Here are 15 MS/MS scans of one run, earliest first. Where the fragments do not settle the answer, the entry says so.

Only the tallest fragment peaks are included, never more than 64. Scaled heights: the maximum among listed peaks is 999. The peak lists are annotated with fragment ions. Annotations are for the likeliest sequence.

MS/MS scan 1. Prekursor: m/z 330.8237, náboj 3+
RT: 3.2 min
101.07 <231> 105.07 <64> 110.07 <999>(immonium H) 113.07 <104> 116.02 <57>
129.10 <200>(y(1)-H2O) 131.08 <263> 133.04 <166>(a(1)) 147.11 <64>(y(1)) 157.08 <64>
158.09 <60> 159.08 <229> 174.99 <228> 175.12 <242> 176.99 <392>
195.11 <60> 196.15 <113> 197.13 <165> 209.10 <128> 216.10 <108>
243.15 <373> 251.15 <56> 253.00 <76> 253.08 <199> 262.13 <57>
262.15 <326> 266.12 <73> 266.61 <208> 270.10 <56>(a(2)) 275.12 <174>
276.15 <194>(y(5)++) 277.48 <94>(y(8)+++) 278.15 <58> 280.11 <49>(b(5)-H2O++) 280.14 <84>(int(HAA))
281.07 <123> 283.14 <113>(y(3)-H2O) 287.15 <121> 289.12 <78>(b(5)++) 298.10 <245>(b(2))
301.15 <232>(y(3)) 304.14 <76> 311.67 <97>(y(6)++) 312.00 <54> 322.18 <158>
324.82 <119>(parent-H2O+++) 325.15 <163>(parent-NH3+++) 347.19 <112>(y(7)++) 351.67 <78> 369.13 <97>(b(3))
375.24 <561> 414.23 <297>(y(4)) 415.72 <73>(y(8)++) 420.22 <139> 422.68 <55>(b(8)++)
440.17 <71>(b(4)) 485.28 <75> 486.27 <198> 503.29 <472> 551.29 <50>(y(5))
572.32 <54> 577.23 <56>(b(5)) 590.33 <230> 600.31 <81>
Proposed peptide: C[+57.0215]HAAHLN[-17.0265]GK (confidence 0.75)

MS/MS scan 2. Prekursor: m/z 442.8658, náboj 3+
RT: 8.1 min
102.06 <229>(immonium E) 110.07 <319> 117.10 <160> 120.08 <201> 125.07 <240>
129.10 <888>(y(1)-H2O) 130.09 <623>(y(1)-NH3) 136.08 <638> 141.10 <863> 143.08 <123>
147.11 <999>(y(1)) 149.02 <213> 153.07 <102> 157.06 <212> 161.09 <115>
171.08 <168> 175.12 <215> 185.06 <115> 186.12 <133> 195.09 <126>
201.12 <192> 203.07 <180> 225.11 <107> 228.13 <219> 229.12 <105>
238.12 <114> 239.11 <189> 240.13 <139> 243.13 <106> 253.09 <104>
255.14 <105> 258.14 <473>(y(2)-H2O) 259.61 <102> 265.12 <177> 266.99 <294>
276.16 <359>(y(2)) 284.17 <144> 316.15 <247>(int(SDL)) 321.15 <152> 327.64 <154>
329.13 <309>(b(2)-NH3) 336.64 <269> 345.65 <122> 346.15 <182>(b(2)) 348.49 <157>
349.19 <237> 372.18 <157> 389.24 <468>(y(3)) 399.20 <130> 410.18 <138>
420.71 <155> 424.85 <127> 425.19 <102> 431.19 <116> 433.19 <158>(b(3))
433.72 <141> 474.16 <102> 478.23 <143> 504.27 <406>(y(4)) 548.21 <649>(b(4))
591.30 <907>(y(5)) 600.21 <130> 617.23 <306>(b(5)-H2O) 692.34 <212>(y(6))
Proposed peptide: K[+57.0215]C[+57.0215]SDSTSDLEK (confidence 0.50); alternatively [+57.0215]-KC[+57.0215]SDSTSDLEK (confidence 0.40)
The peaks do not settle the modification site.

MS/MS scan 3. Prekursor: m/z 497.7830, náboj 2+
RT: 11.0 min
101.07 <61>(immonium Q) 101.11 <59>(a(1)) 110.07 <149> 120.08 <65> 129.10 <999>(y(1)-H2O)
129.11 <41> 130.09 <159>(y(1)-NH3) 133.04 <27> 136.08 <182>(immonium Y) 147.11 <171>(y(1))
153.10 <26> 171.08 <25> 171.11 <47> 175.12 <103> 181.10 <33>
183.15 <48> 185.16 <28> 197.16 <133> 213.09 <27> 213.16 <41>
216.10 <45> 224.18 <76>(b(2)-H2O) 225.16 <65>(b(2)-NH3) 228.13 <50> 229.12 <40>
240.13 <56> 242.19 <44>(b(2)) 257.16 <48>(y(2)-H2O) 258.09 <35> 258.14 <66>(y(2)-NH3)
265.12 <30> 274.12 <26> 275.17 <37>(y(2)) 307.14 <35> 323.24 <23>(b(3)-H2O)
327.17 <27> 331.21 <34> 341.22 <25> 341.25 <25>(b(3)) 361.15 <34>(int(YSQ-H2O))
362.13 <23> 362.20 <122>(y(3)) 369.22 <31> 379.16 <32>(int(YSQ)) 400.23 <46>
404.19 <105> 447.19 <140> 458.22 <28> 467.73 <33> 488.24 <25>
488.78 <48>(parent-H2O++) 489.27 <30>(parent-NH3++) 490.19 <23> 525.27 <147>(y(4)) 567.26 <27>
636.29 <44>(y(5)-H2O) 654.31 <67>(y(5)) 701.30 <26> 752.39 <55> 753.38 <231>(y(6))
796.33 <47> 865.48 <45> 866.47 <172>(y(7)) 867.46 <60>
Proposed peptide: KLVQ[+0.9840]YSQK (confidence 0.99)
Intensity explained: 61%
Residues the ladder does not order: none

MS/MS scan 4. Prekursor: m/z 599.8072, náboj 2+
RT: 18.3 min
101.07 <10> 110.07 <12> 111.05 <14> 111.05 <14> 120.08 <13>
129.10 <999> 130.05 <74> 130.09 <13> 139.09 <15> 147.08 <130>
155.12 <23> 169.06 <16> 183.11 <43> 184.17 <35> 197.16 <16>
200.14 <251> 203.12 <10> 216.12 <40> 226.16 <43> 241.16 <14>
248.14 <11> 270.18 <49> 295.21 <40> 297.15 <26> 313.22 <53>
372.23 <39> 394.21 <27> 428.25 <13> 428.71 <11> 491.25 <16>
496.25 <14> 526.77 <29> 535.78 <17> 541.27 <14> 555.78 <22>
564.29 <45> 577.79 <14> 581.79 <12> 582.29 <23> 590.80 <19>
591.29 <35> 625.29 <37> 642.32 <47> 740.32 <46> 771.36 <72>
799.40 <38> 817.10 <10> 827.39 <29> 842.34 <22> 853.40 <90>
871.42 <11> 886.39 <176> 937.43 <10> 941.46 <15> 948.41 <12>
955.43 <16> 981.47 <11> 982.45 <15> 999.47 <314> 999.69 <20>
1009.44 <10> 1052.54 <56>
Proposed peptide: not identified

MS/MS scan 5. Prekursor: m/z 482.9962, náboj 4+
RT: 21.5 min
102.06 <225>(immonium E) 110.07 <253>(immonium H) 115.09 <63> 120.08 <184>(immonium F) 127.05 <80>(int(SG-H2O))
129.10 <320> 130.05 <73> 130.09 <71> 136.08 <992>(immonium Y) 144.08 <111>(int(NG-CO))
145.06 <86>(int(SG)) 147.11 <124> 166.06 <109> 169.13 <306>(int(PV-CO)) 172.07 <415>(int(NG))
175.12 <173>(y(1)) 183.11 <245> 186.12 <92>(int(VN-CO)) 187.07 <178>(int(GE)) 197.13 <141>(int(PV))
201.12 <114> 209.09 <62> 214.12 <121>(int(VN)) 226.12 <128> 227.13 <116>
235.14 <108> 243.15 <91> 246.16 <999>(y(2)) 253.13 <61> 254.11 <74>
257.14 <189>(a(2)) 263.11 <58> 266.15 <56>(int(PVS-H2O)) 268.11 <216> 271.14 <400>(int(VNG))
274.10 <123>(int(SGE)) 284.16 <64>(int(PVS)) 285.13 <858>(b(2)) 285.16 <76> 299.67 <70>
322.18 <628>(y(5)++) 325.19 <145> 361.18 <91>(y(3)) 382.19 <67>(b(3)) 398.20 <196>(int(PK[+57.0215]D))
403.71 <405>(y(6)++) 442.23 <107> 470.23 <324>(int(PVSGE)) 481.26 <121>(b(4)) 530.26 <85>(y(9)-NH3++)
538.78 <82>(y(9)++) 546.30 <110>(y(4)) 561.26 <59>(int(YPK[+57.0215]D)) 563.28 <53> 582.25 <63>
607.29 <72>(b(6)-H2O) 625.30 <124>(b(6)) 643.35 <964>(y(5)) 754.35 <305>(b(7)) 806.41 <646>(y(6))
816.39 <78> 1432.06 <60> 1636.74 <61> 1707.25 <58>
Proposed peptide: FHPVSGEVNGVYPK[+57.0215]DAR (confidence 0.75)

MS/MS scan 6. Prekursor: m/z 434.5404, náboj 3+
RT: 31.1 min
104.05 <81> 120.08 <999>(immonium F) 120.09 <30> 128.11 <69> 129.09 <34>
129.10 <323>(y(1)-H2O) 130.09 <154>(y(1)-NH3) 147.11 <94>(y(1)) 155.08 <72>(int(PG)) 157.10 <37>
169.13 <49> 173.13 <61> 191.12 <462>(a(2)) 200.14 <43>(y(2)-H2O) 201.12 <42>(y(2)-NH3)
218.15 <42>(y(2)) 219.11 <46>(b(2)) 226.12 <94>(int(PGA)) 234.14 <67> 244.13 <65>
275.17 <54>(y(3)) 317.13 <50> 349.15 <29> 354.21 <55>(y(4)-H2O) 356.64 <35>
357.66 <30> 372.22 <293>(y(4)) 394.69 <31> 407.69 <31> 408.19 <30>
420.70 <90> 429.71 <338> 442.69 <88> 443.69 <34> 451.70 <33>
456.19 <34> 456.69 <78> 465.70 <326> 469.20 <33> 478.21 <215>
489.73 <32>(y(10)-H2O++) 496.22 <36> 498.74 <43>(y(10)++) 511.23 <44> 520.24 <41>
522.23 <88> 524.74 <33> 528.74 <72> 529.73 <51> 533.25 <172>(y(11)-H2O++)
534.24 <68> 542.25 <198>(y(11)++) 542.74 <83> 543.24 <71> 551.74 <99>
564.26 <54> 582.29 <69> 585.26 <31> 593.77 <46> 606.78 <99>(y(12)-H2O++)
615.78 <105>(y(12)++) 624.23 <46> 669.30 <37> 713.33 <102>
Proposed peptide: AFSLTVTGDPGAK, carrying a calcium ion in place of two protons (+37.947 Da) at an undetermined site (confidence 0.90)

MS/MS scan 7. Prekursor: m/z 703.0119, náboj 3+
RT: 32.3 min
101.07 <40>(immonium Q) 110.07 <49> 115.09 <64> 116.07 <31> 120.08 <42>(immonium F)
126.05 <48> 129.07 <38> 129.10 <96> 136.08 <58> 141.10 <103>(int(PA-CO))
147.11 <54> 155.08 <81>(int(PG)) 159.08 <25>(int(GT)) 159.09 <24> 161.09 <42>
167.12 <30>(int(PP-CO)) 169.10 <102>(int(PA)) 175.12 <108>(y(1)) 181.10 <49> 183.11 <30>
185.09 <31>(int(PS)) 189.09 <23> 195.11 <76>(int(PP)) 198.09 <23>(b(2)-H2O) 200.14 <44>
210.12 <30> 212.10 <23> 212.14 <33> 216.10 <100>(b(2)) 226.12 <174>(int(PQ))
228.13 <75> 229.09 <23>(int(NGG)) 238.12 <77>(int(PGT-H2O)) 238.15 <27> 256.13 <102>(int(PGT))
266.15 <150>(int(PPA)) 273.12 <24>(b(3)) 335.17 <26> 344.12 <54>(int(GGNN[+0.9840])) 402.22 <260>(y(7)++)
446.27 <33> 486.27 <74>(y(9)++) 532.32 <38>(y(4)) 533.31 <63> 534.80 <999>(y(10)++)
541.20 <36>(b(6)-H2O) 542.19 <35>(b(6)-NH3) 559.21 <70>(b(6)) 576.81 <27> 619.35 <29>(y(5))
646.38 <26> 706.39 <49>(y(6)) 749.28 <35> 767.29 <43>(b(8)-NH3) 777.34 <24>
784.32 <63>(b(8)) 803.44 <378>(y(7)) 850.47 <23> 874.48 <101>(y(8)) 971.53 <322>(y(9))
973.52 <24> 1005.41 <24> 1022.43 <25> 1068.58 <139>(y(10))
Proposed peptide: TNGGNN[+0.9840]PQPGTPPAPSSPFLR (confidence 0.55); alternatively TNGGN[+0.9840]NPQPGTPPAPSSPFLR (confidence 0.45)
The peaks do not settle the modification site.
Taxon: Salmo salar

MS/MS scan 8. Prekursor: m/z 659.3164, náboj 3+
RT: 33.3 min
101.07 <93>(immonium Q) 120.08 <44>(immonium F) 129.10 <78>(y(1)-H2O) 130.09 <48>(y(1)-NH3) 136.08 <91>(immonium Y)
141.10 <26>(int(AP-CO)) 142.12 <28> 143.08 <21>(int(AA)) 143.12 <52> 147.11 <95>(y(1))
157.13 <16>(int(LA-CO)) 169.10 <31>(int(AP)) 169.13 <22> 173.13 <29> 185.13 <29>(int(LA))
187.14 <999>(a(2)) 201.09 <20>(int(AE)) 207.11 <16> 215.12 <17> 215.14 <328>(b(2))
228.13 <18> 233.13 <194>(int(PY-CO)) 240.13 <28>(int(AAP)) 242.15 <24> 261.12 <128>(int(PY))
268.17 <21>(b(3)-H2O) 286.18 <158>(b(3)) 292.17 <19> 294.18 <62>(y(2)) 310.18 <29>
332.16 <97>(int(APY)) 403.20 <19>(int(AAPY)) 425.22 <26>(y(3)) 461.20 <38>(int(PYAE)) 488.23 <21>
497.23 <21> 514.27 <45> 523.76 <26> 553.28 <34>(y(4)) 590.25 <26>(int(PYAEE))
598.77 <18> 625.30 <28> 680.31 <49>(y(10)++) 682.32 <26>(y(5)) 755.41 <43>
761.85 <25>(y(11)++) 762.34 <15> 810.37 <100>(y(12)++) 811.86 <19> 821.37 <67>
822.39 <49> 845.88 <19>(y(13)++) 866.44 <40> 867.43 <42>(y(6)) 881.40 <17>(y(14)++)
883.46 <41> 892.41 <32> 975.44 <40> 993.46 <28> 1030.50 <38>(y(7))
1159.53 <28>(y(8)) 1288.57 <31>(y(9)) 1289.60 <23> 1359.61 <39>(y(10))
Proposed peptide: TLAAPYAEEYK[+57.0215]EQMFK (confidence 0.90)
Intensity explained: 80%
Residues the ladder does not order: T1-L2

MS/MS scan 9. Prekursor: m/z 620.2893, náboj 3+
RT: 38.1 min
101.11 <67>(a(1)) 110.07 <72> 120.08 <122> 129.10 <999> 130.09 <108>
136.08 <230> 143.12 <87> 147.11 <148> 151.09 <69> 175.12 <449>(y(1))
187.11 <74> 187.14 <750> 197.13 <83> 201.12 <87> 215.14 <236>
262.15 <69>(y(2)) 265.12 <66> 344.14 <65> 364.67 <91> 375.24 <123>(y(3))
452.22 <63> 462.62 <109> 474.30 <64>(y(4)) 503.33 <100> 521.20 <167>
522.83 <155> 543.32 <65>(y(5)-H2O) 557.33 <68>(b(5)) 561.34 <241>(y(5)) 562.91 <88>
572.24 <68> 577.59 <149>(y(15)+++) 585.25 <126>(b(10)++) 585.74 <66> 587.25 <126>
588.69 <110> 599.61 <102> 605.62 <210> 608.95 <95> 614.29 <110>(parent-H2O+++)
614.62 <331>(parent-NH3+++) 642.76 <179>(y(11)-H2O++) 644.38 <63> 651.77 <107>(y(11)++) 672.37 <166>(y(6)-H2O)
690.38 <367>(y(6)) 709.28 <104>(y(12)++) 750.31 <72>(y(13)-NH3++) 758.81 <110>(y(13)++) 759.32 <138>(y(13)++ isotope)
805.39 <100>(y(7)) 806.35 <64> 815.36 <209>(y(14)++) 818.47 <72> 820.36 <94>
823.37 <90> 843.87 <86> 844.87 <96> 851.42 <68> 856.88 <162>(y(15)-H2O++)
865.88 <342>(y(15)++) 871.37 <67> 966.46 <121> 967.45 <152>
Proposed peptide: KTLVDEVC[+57.0215]ADESVLSR + a calcium ion in place of two protons (+37.947 Da) (site open) (confidence 0.90)

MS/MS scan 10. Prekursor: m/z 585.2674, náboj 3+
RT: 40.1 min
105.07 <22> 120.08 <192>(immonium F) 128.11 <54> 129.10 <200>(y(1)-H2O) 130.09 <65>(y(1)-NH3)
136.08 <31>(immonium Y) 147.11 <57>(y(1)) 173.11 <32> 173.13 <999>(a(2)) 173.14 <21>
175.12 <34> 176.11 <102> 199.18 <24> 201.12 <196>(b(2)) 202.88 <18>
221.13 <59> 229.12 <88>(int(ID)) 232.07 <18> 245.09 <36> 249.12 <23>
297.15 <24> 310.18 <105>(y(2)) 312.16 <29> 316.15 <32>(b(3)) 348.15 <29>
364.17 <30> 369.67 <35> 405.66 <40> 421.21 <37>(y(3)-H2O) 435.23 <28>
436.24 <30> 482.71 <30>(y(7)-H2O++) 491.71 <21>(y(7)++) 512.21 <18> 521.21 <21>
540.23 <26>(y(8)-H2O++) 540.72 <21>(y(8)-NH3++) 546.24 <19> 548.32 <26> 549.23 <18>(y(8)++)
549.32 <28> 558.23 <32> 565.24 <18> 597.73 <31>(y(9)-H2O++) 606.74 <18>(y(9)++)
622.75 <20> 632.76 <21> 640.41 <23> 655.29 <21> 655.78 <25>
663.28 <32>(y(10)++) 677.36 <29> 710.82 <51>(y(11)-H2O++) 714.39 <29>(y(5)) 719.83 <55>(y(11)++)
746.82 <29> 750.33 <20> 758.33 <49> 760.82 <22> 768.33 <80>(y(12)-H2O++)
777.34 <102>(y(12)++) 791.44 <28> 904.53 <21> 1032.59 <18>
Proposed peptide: SIDLLDDTEFKEYK, carrying a calcium ion in place of two protons (+37.947 Da) at an undetermined site (confidence 0.90)
Taxon: Salmo salar

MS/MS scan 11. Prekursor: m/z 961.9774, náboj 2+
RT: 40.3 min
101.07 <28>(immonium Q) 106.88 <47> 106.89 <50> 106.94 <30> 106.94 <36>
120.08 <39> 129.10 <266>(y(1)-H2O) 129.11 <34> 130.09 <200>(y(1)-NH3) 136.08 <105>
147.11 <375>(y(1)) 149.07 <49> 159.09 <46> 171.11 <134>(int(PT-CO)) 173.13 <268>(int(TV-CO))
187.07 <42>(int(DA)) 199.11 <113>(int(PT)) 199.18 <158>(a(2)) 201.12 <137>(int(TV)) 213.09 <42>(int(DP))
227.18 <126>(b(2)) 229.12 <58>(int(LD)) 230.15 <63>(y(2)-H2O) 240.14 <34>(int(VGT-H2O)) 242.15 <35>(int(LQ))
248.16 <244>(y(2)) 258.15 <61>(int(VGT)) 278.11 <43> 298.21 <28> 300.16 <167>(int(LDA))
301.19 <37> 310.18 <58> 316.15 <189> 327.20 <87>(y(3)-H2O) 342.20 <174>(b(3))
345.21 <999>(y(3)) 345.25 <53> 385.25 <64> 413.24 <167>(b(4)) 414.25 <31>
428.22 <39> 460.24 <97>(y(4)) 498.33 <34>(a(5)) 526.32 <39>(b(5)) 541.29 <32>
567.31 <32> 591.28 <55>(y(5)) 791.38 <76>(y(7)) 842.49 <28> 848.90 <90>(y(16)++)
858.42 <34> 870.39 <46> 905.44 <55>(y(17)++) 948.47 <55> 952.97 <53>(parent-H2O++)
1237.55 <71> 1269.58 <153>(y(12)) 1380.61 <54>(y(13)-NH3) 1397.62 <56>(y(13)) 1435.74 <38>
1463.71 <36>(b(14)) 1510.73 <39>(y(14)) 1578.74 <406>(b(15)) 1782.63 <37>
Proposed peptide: ILDALQGNEVGTVMDPTK plus a sodium ion in place of a proton (+21.982 Da), site not determined (confidence 0.90)

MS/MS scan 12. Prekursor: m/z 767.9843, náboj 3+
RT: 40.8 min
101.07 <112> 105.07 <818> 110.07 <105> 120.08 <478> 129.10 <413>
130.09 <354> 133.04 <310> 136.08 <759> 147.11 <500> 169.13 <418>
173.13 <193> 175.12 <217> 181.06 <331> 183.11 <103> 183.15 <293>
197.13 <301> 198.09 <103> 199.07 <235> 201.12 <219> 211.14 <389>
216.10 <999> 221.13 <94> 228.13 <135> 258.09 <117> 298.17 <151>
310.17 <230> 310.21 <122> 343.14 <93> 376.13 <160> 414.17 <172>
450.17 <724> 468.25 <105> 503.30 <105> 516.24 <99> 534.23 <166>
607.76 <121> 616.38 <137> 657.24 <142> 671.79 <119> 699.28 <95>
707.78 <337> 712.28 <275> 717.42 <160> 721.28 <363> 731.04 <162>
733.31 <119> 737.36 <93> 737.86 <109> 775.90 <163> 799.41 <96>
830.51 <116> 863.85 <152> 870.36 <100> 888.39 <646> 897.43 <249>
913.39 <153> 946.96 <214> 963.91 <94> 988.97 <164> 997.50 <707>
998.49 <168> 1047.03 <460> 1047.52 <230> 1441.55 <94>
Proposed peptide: no reliable match

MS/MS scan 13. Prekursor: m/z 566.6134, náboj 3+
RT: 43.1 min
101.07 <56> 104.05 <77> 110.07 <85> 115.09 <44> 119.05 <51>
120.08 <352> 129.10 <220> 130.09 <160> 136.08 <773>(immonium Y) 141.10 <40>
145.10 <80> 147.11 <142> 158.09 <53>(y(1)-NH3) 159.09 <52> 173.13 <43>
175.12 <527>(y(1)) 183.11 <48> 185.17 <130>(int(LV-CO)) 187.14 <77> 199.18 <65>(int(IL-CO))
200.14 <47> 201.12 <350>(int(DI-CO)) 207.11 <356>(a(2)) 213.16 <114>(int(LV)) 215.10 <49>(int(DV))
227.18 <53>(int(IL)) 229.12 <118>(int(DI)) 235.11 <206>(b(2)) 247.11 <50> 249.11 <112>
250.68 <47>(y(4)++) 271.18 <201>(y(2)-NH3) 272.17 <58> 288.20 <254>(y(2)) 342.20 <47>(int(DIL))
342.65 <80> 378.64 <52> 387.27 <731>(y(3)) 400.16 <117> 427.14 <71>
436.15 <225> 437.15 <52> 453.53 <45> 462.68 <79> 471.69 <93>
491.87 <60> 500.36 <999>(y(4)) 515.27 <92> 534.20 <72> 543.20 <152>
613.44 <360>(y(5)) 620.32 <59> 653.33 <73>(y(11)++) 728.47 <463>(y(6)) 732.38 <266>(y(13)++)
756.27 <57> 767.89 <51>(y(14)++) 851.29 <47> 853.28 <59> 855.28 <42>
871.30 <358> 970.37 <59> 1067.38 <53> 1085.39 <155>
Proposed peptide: YASAPEDDVDILVIR with a sodium ion in place of a proton (+21.982 Da); the site is not settled (confidence 0.90)

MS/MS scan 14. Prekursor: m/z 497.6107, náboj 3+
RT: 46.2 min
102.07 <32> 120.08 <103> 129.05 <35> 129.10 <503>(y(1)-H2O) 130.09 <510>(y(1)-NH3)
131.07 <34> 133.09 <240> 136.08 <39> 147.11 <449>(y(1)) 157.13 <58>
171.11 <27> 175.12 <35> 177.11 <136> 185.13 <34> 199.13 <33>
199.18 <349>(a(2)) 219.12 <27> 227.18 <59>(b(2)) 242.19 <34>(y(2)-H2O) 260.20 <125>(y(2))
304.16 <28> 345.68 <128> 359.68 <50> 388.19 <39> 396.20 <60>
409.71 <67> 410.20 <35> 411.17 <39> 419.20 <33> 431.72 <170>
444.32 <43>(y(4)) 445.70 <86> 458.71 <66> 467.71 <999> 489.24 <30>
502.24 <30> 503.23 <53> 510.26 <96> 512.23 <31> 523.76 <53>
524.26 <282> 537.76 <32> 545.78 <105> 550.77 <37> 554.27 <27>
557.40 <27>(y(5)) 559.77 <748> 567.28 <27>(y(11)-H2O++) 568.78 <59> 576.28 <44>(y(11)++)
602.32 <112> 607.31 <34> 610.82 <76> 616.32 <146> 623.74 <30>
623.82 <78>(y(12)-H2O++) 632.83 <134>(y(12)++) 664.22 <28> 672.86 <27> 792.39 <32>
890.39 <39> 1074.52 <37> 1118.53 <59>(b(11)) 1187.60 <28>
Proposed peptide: LILGPGETDIALLK, carrying a calcium ion in place of two protons (+37.947 Da) at an undetermined site (confidence 0.90)
Taxon: Salmo salar

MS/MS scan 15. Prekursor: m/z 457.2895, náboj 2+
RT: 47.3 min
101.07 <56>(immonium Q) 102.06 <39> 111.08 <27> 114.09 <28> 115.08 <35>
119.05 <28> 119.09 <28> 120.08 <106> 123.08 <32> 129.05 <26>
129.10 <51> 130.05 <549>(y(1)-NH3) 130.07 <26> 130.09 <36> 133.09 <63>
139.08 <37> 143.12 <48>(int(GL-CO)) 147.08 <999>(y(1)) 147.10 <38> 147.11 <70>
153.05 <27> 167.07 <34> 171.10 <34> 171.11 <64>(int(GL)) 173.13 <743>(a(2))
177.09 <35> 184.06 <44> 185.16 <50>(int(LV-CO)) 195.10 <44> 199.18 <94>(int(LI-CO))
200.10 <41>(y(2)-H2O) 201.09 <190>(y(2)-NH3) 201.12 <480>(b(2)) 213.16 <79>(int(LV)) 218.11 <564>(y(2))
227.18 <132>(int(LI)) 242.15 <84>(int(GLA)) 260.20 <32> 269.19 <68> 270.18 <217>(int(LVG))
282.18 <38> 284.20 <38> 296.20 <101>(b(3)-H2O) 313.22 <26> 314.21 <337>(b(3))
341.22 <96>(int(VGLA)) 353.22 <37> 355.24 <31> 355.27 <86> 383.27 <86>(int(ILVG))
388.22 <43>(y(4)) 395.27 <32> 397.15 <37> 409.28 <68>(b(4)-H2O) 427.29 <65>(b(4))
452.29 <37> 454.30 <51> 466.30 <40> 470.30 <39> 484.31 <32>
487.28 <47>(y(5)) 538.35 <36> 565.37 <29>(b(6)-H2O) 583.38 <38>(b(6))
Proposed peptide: SLILVGLAQ (confidence 0.99)
Intensity explained: 77%
Residues the ladder does not order: S1-L2

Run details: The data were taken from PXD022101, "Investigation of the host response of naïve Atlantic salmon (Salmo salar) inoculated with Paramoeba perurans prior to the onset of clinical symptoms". The sample was obtained from Salmo salar. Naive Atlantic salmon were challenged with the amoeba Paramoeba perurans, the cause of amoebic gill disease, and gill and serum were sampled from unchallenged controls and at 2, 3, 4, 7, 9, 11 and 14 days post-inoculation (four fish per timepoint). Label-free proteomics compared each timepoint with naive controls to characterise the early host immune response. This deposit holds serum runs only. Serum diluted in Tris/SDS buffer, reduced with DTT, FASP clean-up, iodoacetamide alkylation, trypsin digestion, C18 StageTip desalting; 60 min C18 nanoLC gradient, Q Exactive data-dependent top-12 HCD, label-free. Experimental condition: material: blood serum. The enzyme used for digestion was trypsin. Peptides were fragmented with HCD and the spectra were recorded on Q Exactive.